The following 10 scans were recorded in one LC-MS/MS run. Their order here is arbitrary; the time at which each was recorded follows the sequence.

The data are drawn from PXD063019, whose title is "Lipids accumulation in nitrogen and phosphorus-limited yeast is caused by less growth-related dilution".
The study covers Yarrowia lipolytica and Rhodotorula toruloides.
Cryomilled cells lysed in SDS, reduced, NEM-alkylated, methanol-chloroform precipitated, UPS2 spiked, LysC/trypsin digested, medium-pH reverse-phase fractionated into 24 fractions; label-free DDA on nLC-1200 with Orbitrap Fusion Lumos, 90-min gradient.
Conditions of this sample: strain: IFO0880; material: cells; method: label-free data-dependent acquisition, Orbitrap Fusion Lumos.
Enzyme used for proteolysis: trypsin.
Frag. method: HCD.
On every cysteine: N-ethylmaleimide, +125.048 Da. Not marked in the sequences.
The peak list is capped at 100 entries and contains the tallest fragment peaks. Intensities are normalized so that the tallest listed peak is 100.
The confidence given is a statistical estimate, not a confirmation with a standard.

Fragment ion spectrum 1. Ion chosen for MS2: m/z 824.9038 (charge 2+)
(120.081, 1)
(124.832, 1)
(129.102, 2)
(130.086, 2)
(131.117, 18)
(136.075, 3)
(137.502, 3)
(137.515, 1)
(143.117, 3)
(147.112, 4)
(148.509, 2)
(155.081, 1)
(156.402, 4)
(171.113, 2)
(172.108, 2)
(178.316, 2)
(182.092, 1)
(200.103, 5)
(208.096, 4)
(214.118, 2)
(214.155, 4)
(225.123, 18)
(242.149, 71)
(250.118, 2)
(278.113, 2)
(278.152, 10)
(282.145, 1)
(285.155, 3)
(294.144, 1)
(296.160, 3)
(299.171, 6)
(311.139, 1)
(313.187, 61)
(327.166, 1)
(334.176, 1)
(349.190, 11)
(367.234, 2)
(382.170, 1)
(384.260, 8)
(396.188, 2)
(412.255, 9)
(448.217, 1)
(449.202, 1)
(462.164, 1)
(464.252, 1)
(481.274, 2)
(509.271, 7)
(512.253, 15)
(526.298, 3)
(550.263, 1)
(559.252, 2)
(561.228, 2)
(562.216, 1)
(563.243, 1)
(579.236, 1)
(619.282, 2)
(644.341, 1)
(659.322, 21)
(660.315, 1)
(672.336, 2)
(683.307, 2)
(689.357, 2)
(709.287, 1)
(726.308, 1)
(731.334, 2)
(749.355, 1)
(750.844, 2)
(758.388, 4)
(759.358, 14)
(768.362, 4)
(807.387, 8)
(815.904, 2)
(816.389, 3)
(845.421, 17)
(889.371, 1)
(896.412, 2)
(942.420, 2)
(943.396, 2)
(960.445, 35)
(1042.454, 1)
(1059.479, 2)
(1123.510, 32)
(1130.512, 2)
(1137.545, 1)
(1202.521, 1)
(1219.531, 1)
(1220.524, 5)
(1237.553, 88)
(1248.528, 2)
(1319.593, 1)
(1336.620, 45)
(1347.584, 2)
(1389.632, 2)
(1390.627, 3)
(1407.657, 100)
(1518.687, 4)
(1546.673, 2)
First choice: IQAVNYDSVFYAMK (0.99)
Explained peaks:
  120.081 immonium F
  129.102 y1-H2O
  130.086 y1-NH3
  136.075 immonium Y
  143.117 AV-CO internal
  147.112 y1
  171.113 AV internal
  172.108 QA-CO internal
  200.103 QA internal
  214.118 VN internal
  214.155 a2
  225.123 b2-NH3
  242.149 b2
  250.118 NY-CO internal
  278.113 NY internal
  278.152 y2
  285.155 AVN internal
  296.160 b3-NH3
  299.171 QAV internal
  311.139 FY internal
  313.187 b3
  334.176 SVF internal
  349.190 y3
  384.260 a4
  412.255 b4
  448.217 AVNY internal
  449.202 DSVF internal
  509.271 b5-NH3
  512.253 y4
  526.298 b5
  619.282 y10^2+
  659.322 y5
  672.336 b6-NH3
  689.357 b6
  758.388 y6
  759.358 y13-H2O^2+
  768.362 y13^2+
  815.904 prec-H2O^2+
  816.389 prec-NH3^2+
  845.421 y7
  960.445 y8
  1123.510 y9
  1137.545 b10
  1220.524 y10-NH3
  1237.553 y10
  1319.593 y11-NH3
  1336.620 y11
  1390.627 y12-NH3
  1407.657 y12
  1518.687 y13-NH3
Recorded at 73.2 min

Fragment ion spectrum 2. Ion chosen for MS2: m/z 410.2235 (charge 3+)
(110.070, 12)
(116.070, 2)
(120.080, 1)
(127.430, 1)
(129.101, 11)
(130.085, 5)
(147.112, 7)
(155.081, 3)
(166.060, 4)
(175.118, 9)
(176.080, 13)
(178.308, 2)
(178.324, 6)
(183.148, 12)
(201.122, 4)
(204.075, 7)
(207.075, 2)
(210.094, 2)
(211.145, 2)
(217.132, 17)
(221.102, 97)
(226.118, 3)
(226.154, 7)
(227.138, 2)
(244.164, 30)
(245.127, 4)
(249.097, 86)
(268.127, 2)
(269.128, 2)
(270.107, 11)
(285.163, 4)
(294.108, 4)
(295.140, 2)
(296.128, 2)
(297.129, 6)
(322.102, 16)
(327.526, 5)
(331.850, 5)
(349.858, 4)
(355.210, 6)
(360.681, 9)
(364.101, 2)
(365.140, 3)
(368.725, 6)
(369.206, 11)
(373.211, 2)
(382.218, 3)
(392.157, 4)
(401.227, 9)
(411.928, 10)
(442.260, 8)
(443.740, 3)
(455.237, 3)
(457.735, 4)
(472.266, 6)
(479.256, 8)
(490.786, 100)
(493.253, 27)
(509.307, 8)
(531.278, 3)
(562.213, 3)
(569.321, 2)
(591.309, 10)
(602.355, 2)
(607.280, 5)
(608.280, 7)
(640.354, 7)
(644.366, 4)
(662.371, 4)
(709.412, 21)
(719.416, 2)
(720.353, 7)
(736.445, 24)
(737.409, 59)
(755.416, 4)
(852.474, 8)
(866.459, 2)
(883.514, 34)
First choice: [Gln->pyro-Glu]-QHPFARPPAPK (0.99)
Explained peaks:
  110.070 immonium H
  120.080 immonium F
  129.101 y1-H2O
  130.085 y1-NH3
  147.112 y1
  217.132 PF-CO internal
  221.102 a2
  226.154 y2-H2O
  227.138 y2-NH3
  244.164 y2
  245.127 PF internal
  249.097 b2
  327.526 y9^3+
  360.681 b6^2+
  368.725 y7^2+
  373.211 y10^3+
  442.260 y8^2+
  457.735 b8^2+
  472.266 PFAR internal
  490.786 y9^2+
  493.253 b9^2+
  509.307 y5
  569.321 PFARP internal
  719.416 y7-NH3
  720.353 b6
  736.445 y7
  883.514 y8
Recorded at 30.3 min

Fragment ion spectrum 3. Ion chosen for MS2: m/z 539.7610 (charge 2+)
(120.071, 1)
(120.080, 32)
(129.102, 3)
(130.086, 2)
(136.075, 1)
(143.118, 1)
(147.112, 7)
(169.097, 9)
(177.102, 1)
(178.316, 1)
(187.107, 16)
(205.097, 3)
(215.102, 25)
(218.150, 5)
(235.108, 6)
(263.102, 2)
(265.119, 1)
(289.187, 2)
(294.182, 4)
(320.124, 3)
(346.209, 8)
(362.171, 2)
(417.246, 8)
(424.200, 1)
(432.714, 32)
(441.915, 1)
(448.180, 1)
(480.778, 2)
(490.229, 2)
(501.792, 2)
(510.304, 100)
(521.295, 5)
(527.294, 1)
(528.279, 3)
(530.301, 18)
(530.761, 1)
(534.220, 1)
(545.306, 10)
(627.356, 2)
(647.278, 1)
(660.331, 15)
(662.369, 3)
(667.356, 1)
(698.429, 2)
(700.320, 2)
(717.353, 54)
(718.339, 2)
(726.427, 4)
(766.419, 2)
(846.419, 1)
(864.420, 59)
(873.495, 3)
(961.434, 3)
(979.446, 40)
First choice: VDFGDQAGAAK (0.99)
Explained peaks:
  120.080 immonium F
  129.102 y1-H2O
  130.086 y1-NH3
  147.112 y1
  177.102 FG-CO internal
  187.107 a2
  205.097 FG internal
  215.102 b2
  218.150 y2
  235.108 DF-CO internal
  263.102 DF internal
  289.187 y3
  320.124 DFG internal
  346.209 y4
  362.171 b3
  417.246 y5
  424.200 y9-NH3^2+
  432.714 y9^2+
  448.180 FGDQ internal
  490.229 y10^2+
  528.279 y6-NH3
  530.761 prec-H2O^2+
  534.220 b5
  545.306 y6
  660.331 y7
  700.320 y8-NH3
  717.353 y8
  864.420 y9
  961.434 y10-H2O
  979.446 y10
Recorded at 28.8 min

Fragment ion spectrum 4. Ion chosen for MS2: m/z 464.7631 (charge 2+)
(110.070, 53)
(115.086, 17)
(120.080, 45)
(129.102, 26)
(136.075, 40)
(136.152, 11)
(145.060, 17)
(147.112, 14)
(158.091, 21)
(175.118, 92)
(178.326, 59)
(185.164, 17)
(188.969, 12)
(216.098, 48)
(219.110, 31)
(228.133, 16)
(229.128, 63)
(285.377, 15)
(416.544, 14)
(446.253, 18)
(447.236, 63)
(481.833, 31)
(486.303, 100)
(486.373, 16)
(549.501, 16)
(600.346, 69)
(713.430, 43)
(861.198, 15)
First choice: SGALNPLTR (0.99)
Explained peaks:
  145.060 b2
  158.091 y1-NH3
  175.118 y1
  216.098 b3
  486.303 y4
  600.346 y5
  713.430 y6
Recorded at 39.1 min

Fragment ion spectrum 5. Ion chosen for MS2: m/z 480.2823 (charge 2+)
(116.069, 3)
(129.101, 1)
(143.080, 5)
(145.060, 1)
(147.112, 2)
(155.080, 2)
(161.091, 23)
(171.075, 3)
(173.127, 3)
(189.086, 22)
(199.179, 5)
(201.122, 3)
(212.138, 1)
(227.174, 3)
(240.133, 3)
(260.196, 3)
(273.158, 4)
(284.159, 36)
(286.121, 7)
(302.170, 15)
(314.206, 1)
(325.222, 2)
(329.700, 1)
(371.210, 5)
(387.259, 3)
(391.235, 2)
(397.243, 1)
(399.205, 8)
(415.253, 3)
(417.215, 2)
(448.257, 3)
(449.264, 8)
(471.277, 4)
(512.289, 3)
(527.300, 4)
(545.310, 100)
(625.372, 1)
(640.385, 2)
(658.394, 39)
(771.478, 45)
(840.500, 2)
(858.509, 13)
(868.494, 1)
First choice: TSLLPGMLK (0.99)
Explained peaks:
  129.101 y1-H2O
  147.112 y1
  155.080 PG internal
  161.091 a2
  171.075 b2-H2O
  173.127 SL-CO internal
  189.086 b2
  199.179 LL-CO internal
  201.122 SL internal
  227.174 LL internal
  260.196 y2
  273.158 y5^2+
  284.159 b3-H2O
  286.121 PGM internal
  302.170 b3
  314.206 SLL internal
  329.700 y6^2+
  387.259 a4
  391.235 y3
  397.243 b4-H2O
  399.205 LPGM internal
  415.253 b4
  448.257 y4
  471.277 prec-H2O^2+
  545.310 y5
  658.394 y6
  771.478 y7
  840.500 y8-H2O
  858.509 y8
Recorded at 64.3 min

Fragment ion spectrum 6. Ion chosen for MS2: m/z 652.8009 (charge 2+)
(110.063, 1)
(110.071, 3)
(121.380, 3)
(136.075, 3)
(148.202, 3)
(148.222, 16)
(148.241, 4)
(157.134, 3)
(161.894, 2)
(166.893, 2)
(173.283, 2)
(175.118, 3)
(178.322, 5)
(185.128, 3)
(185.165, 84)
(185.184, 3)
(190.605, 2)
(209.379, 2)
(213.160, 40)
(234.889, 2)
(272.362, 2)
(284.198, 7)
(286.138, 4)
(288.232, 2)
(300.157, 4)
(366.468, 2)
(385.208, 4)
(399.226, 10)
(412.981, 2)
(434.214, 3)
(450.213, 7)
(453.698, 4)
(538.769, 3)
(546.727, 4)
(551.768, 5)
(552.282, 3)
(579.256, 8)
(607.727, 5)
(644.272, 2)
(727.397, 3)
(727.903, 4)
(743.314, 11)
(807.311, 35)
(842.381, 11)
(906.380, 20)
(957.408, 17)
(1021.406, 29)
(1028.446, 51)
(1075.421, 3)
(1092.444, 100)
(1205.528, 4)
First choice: VIADVCEQM[Oxidation]R (0.99)
Explained peaks:
  157.134 IA-CO internal
  175.118 y1
  185.128 IA internal
  185.165 a2
  213.160 b2
  284.198 b3
  286.138 ADV internal
  300.157 IAD internal
  399.226 b4
  450.213 y3
  453.698 y6^2+
  546.727 y8^2+
  579.256 y4
  743.314 y5-CH4SO
  807.311 y5
  842.381 y6-CH4SO
  906.380 y6
  957.408 y7-CH4SO
  1021.406 y7
  1028.446 y8-CH4SO
  1075.421 y8-NH3
  1092.444 y8
  1205.528 y9
Recorded at 43.2 min

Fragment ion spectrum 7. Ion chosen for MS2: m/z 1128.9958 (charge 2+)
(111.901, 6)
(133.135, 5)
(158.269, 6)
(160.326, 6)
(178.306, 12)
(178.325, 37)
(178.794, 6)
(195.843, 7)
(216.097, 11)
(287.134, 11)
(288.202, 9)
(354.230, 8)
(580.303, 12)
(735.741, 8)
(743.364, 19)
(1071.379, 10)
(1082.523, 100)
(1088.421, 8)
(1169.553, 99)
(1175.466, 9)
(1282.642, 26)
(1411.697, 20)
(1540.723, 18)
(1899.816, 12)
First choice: TNAADDEEELSPNQYYEIR (0.99)
Explained peaks:
  216.097 b2
  287.134 b3
  288.202 y2
  580.303 y4
  743.364 y5
  1082.523 y8
  1169.553 y9
  1175.466 b11
  1282.642 y10
  1540.723 y12
  1899.816 y15
Recorded at 63.1 min

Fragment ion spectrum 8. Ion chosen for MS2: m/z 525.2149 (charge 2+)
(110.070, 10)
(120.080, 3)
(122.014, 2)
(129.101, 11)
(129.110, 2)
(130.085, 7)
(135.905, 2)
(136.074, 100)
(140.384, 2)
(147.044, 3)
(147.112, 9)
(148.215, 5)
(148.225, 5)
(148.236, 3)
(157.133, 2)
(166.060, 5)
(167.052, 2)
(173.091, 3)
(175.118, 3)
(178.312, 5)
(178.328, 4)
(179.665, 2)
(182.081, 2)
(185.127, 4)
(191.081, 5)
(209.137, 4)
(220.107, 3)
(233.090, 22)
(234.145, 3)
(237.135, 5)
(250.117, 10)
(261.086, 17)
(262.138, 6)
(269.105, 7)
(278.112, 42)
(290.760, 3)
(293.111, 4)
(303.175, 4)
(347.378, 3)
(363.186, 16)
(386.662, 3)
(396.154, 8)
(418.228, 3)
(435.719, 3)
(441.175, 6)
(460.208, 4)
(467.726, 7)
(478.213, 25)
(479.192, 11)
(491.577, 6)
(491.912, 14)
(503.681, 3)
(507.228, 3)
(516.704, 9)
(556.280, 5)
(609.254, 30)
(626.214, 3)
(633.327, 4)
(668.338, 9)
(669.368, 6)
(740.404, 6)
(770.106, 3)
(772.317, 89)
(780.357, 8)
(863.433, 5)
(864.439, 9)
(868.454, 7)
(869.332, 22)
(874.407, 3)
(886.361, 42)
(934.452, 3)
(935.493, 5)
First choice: YNYMDTDK (0.99)
Explained peaks:
  129.101 y1-H2O
  130.085 y1-NH3
  136.074 immonium Y
  147.112 y1
  250.117 a2
  261.086 b2-NH3
  262.138 y2
  278.112 b2
  363.186 y3
  386.662 y6^2+
  441.175 b3
  460.208 y4-H2O
  478.213 y4
  516.704 prec-NH3^2+
  609.254 y5
  772.317 y6
  869.332 y7-NH3
  886.361 y7
Recorded at 28.1 min

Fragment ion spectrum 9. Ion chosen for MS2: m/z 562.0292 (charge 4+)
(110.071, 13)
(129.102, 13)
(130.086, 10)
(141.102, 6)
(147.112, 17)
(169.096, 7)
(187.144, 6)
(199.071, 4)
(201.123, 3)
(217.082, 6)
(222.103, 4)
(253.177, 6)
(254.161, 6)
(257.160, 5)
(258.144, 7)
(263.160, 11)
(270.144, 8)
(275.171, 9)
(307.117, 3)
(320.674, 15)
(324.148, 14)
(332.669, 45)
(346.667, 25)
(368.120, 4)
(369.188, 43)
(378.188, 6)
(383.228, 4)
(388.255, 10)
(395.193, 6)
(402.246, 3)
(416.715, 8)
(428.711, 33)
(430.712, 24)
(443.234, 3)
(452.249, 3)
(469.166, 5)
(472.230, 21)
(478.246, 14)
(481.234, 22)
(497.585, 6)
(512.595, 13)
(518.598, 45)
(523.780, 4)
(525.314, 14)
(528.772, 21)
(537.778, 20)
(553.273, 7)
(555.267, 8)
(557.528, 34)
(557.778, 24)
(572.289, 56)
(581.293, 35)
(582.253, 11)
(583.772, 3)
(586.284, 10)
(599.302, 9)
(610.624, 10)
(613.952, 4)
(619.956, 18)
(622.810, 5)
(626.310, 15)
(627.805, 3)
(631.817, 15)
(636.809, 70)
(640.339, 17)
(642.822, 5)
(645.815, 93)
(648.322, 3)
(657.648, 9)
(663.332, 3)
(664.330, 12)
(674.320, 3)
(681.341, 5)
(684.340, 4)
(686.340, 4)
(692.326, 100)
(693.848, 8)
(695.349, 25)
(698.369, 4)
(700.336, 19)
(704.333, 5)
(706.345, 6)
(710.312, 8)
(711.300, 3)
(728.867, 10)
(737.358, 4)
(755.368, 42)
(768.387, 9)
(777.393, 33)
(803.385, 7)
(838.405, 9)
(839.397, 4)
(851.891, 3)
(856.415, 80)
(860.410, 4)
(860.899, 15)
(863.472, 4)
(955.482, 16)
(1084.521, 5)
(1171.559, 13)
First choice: RPDWHPATLSEVTDDHIQK (0.99)
Explained peaks:
  110.071 immonium H
  129.102 y1-H2O
  130.086 y1-NH3
  141.102 PA-CO internal
  147.112 y1
  169.096 PA internal
  199.071 SE-H2O internal
  201.123 LS internal
  217.082 SE internal
  254.161 b2
  257.160 y2-H2O
  258.144 y2-NH3
  263.160 y4^2+
  270.144 PAT internal
  275.171 y2
  320.674 y5^2+
  346.667 b5^2+
  368.120 DDH internal
  369.188 b3
  378.188 y6^2+
  383.228 PATL internal
  388.255 y3
  395.193 b6^2+
  428.711 y7^2+
  430.712 b7^2+
  469.166 TDDH internal
  472.230 b8-H2O^2+
  478.246 y8^2+
  481.234 b8^2+
  497.585 b13^3+
  518.598 y14^3+
  525.314 y4
  528.772 b9-H2O^2+
  537.778 b9^2+
  555.267 b4
  557.528 prec-H2O^4+
  557.778 prec-NH3^4+
  572.289 b10-H2O^2+
  581.293 b10^2+
  586.284 y10^2+
  599.302 PATLSE internal
  619.956 b16^3+
  626.310 y16^3+
  636.809 b11-H2O^2+
  640.339 y5
  642.822 y11^2+
  645.815 b11^2+
  657.648 b17^3+
  664.330 a5
  674.320 b5-H2O
  684.340 y12-H2O^2+
  686.340 b12-H2O^2+
  692.326 b5
  695.349 b12^2+
  700.336 b18^3+
  728.867 y13^2+
  737.358 y6-H2O
  755.368 y6
  768.387 y14-H2O^2+
  777.393 y14^2+
  803.385 b14^2+
  838.405 y7-H2O
  839.397 y7-NH3
  851.891 b15-H2O^2+
  856.415 y7
  860.410 b7
  860.899 b15^2+
  955.482 y8
  1084.521 y9
  1171.559 y10
Recorded at 45.6 min

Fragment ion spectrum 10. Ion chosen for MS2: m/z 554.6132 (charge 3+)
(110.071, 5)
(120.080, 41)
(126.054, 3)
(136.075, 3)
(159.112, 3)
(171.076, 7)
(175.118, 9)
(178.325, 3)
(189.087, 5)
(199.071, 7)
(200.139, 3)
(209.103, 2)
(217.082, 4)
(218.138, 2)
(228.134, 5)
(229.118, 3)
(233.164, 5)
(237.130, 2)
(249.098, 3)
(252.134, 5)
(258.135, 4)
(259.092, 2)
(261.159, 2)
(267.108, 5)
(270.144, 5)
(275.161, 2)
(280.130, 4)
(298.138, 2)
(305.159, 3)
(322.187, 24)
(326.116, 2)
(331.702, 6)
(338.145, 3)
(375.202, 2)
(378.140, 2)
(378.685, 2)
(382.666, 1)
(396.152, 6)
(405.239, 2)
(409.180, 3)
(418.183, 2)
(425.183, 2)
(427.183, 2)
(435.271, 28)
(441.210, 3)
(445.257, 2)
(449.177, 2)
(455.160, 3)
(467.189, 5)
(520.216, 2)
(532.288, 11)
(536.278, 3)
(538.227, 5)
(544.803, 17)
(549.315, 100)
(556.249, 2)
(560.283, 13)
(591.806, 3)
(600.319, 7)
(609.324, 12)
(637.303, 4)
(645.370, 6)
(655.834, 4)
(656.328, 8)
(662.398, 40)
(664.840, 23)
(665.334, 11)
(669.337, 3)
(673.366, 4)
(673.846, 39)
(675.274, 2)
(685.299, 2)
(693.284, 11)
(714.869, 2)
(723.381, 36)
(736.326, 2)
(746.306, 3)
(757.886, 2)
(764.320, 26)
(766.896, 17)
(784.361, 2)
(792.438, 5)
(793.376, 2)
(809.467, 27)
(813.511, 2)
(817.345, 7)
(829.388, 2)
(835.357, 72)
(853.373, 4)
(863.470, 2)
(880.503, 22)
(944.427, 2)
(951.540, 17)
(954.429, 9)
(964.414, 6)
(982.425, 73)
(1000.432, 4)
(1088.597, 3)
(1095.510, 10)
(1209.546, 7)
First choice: ESVEEHAAFLNLFR (0.99)
Explained peaks:
  110.071 immonium H
  120.080 immonium F
  175.118 y1
  189.087 a2
  199.071 b2-H2O
  200.139 LN-CO internal
  209.103 HA internal
  217.082 b2
  218.138 y3^2+
  228.134 LN internal
  229.118 VE internal
  233.164 FL-CO internal
  249.098 EH-H2O internal
  259.092 EE internal
  261.159 FL internal
  267.108 EH internal
  275.161 y4^2+
  298.138 b3-H2O
  305.159 y2-NH3
  322.187 y2
  331.702 y5^2+
  338.145 EHA internal
  375.202 FLN internal
  378.140 EEH-H2O internal
  382.666 b7-H2O^2+
  396.152 EEH internal
  405.239 y6^2+
  409.180 EHAA internal
  418.183 b8-H2O^2+
  427.183 b8^2+
  435.271 y3
  467.189 EEHA internal
  532.288 y4-NH3
  544.803 y9^2+
  549.315 y4
  600.319 y10-H2O^2+
  609.324 y10^2+
  645.370 y5-NH3
  662.398 y5
  664.840 y11-H2O^2+
  665.334 y11-NH3^2+
  673.846 y11^2+
  693.284 b6-H2O
  714.869 y12-NH3^2+
  723.381 y12^2+
  757.886 y13-H2O^2+
  764.320 b7-H2O
  766.896 y13^2+
  792.438 y6-NH3
  809.467 y6
  835.357 b8-H2O
  853.373 b8
  863.470 y7-NH3
  880.503 y7
  951.540 y8
  982.425 b9-H2O
  1000.432 b9
  1088.597 y9
  1095.510 b10-H2O
  1209.546 b11-H2O
Recorded at 76.0 min